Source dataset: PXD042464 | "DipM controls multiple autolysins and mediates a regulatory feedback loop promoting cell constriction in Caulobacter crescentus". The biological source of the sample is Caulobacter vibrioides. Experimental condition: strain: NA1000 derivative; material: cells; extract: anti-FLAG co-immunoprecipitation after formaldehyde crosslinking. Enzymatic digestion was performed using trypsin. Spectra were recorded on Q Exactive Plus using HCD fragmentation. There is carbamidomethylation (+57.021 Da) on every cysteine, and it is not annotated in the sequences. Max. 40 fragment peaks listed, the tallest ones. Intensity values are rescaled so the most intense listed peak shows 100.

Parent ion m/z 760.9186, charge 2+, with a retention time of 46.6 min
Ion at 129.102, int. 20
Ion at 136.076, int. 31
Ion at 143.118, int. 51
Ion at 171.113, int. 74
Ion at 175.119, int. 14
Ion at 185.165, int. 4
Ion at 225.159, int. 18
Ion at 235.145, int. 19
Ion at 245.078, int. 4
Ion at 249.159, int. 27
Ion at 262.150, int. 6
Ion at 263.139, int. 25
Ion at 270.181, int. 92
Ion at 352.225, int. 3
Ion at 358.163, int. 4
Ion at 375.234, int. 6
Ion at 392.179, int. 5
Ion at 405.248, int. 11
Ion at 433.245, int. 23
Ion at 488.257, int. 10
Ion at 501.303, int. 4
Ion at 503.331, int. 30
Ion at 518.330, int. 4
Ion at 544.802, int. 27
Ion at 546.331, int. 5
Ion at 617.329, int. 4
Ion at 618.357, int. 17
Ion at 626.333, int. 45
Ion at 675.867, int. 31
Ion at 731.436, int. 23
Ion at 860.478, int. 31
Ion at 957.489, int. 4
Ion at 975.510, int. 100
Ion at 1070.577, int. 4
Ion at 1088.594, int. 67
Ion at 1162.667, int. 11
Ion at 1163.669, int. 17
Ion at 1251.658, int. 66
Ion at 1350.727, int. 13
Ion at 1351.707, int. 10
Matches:
* GIVYIDEIDKISR	99%
Modified residues: none; Formula: C68H113N17O22; Theoretical neutral mass: 1519.8246 Da; Share of listed intensity explained: 88%; Cleavages seen: 11 of 12; Taxon: Caulobacter vibrioides; Observed mass: 1519.823 Da; Stretches of unproven order: G1-I2
Interpreted peaks: 175.119 = y1; 262.150 = y2; 375.234 = y3; 503.331 = y4; 618.357 = y5; 731.436 = y6; 860.478 = y7; 975.510 = y8; 488.257 = y8²⁺; 1088.594 = y9; 544.802 = y9²⁺; 1251.658 = y10; 626.333 = y10²⁺; 1350.727 = y11; 675.867 = y11²⁺; 171.113 = b2; 270.181 = b3; 433.245 = b4; 546.331 = b5; 1070.577 = y9-H2O; 617.329 = y10-H2O²⁺; 143.118 = a2; 405.248 = a4; 518.330 = a5; 235.145 = internal VY-CO; 245.078 = internal DE; 263.139 = internal VY; 358.163 = internal IDE; 392.179 = internal YID; 136.076 = imm(Y)